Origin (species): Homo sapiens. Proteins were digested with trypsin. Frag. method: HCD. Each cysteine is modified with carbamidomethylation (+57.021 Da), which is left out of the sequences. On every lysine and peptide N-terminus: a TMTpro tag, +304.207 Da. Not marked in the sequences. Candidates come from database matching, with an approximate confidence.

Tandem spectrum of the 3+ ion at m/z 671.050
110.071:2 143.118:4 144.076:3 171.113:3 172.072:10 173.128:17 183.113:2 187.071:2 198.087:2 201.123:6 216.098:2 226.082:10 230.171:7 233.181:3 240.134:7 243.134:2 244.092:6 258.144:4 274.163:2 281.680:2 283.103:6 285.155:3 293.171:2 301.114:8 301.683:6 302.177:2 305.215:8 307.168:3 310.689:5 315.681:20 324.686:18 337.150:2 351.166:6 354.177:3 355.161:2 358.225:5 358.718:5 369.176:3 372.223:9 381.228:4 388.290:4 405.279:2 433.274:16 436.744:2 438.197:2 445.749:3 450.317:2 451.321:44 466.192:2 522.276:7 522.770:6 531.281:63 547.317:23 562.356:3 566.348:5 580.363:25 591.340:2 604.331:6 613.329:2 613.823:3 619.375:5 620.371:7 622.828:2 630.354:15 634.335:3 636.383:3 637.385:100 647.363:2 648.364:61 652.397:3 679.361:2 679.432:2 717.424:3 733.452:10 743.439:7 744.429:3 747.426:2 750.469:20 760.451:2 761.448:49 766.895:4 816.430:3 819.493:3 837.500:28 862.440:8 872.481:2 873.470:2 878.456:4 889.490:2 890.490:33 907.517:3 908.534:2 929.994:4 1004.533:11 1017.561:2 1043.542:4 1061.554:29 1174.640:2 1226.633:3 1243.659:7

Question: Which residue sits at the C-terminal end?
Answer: Lysine (K).

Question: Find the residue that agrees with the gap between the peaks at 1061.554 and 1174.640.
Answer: That is a gap of 113.086, so it matches leucine or isoleucine (L/I) (residue mass 113.084).

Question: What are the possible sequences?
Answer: QNTIENGLSLGEK
How sure: 99%

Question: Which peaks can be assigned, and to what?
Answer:
451.321  y1 +K
580.363  y2 +E
637.385  y3 +G
750.469  y4 +L
837.500  y5 +S
433.274  b1 +Q
547.317  b2 +N
648.364  b3 +T
761.448  b4 +I
890.490  b5 +E
1004.533  b6 +N
1061.554  b7 +G
1174.640  b8 +L
562.356  y2-H2O
281.680  y2-H2O^2
619.375  y3-H2O
819.493  y5-H2O
630.354  b3-H2O
743.439  b4-H2O
744.429  b4-NH3
872.481  b5-H2O
873.470  b5-NH3
1043.542  b7-H2O
1243.659  b9-H2O
405.279  a1
620.371  a3
733.452  a4
143.118  internal-GL-CO
144.076  internal-NG-CO
171.113  internal-GL
172.072  internal-NG
173.128  internal-LS-CO
183.113  internal-LS-H2O
187.071  internal-GE
198.087  internal-NT-H2O
201.123  internal-LS
216.098  internal-NT
226.082  internal-EN-H2O
240.134  internal-GLS-H2O
243.134  internal-IE
244.092  internal-EN
258.144  internal-GLS
283.103  internal-ENG-H2O
285.155  internal-NGL
301.114  internal-ENG
305.215  whole tag

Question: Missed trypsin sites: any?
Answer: None were missed.